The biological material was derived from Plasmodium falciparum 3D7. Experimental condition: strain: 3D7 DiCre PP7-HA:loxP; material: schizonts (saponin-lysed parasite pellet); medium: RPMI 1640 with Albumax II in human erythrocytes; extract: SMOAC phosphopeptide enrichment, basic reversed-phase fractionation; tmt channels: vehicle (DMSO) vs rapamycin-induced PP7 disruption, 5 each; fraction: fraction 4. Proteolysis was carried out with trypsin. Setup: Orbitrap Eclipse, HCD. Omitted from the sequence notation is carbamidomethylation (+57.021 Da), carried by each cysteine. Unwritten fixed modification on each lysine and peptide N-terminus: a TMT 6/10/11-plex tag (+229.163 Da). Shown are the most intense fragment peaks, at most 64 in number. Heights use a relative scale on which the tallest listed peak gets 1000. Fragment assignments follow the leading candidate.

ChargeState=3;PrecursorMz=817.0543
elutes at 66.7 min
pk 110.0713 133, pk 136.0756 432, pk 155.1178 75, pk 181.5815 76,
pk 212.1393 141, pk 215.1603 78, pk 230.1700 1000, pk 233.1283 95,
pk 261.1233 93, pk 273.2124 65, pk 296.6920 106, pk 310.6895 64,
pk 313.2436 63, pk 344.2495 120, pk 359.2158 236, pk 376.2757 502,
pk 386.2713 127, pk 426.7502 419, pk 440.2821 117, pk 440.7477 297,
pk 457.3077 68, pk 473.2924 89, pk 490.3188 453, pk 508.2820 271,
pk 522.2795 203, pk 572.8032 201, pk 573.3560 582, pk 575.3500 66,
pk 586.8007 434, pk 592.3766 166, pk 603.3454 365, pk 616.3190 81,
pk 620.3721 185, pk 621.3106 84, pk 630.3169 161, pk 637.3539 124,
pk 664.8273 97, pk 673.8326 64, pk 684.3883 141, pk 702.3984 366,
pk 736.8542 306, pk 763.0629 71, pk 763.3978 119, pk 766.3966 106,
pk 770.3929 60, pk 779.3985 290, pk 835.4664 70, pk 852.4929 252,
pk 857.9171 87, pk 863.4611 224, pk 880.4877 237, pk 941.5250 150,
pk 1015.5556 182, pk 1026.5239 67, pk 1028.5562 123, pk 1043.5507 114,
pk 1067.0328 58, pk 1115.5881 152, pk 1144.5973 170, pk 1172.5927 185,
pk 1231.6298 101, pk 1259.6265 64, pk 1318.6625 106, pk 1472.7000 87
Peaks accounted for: 136.0756 = imm Y; 230.1700 = tag ion; 233.1283 = int YP-CO; 261.1233 = int YP; 310.6895 = b3(2+); 359.2158 = b4(2+); 376.2757 = y1; 386.2713 = b1; 440.2821 = b2-NH3; 440.7477 = b5(2+); 457.3077 = b2; 473.2924 = y2-NH3; 490.3188 = y2; 522.2795 = b6(2+); 573.3560 = y3-CH4SO; 586.8007 = b7(2+); 592.3766 = a3; 603.3454 = b3-NH3; 620.3721 = b3; 621.3106 = b8-H2O(2+); 630.3169 = b8(2+); 637.3539 = y3; 664.8273 = b9-H2O(2+); 673.8326 = b9(2+); 702.3984 = y4-CH4SO; 736.8542 = b11-H3PO4(2+); 766.3966 = y4; 852.4929 = a5; 857.9171 = b13-H3PO4(2+); 863.4611 = b5-NH3; 880.4877 = b5; 1015.5556 = a6; 1026.5239 = b6-NH3; 1043.5507 = b6; 1144.5973 = a7; 1172.5927 = b7; 1231.6298 = a8; 1259.6265 = b8; 1472.7000 = b11-H3PO4
Assignment: RAYPYYESSGS[Phospho]LEM[Oxidation]NK (leaning, 65%) or RAYPYYESS[Phospho]GSLEM[Oxidation]NK (doubtful, 30%)
Precursor neutral mass: 2448.141 Da